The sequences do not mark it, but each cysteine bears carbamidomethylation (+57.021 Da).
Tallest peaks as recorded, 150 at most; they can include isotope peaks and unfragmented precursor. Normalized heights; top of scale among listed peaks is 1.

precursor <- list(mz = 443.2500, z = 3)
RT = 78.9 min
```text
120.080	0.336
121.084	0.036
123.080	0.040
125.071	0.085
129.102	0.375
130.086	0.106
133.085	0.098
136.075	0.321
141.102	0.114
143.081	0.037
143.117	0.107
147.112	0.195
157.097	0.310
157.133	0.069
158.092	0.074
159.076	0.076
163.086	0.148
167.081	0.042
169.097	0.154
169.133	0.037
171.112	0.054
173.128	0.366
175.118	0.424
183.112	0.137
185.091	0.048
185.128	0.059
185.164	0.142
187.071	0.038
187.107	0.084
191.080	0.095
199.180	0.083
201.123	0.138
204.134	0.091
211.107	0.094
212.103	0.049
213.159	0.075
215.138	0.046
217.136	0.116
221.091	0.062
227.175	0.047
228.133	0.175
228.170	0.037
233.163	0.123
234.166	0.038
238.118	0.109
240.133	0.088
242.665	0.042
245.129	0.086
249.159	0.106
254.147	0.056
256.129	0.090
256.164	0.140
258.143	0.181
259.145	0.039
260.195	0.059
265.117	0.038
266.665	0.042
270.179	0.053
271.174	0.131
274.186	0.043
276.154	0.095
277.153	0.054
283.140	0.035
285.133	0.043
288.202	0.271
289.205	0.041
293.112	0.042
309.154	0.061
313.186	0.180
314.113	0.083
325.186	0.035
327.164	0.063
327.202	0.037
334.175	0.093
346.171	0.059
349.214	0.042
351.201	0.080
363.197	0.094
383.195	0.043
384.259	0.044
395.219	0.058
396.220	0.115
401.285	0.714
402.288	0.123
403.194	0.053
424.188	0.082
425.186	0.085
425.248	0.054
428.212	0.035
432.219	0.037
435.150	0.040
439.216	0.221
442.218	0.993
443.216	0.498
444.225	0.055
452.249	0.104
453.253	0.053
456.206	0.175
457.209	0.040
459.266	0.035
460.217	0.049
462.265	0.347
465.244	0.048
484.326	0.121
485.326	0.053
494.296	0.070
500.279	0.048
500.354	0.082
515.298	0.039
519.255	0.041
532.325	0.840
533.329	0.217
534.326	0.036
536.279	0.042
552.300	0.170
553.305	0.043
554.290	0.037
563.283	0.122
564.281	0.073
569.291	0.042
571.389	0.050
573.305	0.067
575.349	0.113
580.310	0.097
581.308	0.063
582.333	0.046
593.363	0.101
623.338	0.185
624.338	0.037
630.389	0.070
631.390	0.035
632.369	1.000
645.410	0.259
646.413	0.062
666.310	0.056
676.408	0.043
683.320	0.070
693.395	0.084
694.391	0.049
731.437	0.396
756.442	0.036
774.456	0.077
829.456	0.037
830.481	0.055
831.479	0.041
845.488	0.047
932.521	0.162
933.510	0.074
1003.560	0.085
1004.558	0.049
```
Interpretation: LNPASAEIMLLR (99%)
Mods: none
Theoretical neutral mass: 1326.7330 Da
Precursor error: -3.6 ppm
Backbone bonds with an ion: 10 of 11
Protein: Protein Hook homolog 1 (HOOK1, Q9UJC3)
Location: 624-635
Observed mass: 1326.728 Da
Residues whose order the peaks leave open: L1-N2
Explained peaks: 158.09 y1-NH3 | 175.12 y1 | 211.11 b2-NH3 | 228.13 b2 | 238.12 int. PAS-H2O | 256.13 int. PAS | 266.67 y4++ | 271.17 y2-NH3 | 283.14 int. NPA | 288.20 y2 | 289.21 y2 isotope | 325.19 b3 | 327.16 int. PASA | 384.26 y3-NH3 | 396.22 b4 | 401.29 y3 | 402.29 y3 isotope | 456.21 int. PASAE | 457.21 int. PASAE isotope | 465.24 b5-H2O | 515.30 y4-NH3 | 532.33 y4 | 533.33 y4 isotope | 536.28 b6-H2O | 554.29 b6 | 569.29 int. PASAEI | 645.41 y5 | 646.41 y5 isotope | 666.31 b7-NH3 | 756.44 y6-H2O | 774.46 y6 | 845.49 y7 | 932.52 y8 | 1003.56 y9 | 1004.56 y9 isotope

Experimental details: Sample organism: Homo sapiens. Conditions of this sample: run type: fraction series; strain: HEK293; material: cells; dose: 1 mg peptide; fraction: 03. Digest: trypsin. Precursor fragmentation: HCD.